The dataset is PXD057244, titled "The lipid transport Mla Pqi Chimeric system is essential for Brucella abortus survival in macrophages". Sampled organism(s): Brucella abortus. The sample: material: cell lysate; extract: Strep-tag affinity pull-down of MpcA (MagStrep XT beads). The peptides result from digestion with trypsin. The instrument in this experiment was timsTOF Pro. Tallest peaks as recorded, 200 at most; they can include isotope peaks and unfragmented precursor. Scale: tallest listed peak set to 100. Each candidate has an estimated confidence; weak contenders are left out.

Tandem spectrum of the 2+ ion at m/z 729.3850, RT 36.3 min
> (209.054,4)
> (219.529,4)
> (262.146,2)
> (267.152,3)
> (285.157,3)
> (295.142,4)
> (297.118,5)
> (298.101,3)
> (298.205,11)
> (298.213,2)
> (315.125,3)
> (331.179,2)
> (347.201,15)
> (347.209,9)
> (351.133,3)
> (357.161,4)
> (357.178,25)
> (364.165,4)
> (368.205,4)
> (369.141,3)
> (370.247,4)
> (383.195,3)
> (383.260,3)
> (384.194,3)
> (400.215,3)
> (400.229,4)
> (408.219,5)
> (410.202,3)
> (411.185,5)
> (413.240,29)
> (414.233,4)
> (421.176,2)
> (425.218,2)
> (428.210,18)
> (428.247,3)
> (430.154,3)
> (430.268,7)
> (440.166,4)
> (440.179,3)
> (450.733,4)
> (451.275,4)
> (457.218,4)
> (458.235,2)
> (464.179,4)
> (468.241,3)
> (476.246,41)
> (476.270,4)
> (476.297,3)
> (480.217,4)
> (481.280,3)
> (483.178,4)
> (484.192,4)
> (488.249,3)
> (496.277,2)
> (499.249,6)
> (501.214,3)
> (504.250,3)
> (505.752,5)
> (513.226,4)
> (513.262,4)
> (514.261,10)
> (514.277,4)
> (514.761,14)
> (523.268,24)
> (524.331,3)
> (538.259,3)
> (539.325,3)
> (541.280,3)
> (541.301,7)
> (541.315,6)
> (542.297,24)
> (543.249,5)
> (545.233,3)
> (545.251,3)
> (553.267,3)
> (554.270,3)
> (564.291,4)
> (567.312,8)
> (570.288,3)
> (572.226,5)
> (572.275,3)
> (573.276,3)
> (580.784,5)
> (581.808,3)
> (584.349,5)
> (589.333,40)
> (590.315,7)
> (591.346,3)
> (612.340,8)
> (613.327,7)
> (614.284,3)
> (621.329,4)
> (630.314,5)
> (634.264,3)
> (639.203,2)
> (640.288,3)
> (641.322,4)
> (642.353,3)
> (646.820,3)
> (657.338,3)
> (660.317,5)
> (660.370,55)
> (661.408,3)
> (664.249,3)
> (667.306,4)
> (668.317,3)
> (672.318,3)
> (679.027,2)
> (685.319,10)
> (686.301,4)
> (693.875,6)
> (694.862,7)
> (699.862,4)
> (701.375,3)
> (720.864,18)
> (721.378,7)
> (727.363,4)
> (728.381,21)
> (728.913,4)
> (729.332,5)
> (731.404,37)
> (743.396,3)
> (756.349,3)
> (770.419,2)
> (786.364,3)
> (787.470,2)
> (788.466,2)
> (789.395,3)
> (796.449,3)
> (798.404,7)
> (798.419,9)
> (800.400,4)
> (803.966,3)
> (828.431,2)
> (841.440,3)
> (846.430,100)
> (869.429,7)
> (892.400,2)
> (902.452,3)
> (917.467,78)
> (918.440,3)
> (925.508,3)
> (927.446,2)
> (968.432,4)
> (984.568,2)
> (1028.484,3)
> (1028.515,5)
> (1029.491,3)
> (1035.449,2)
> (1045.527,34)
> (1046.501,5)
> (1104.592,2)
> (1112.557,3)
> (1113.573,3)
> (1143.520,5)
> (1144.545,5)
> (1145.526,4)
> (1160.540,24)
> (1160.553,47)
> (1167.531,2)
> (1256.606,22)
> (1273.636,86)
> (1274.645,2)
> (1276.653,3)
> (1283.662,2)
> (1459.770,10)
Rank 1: AILDQADAALETAR (confidence 0.99)
Calculated monoisotopic mass: 1456.7522 Da
Backbone bonds with an ion: 12 of 13
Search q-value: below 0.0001
Species: Brucella abortus
Observed mass: 1456.755 Da
What each peak is: b3 = 298.213; y3 = 347.201; LDQ internal = 357.178; b4 = 413.240; y9-NH3 2+ = 450.733; y4-H2O = 458.235; y4 = 476.246; y10-H2O 2+ = 514.261; y10-NH3 2+ = 514.761; y10 2+ = 523.268; b5 = 541.301; y11-NH3 2+ = 572.275; y11 2+ = 580.784; y5 = 589.333; b6 = 612.340; y6-H2O = 642.353; y6 = 660.370; y13 2+ = 693.875; precursor-NH3 2+ = 720.864; b7 = 727.363; y7 = 731.404; b8 = 798.404; y8-H2O = 828.431; a9 = 841.440; y8 = 846.430; b9 = 869.429; y9 = 917.467; y10-NH3 = 1028.515; y10 = 1045.527; y11-NH3 = 1143.520; y11 = 1160.553; y12-NH3 = 1256.606; y12 = 1273.636; y12 M+1 = 1274.645; b13 = 1283.662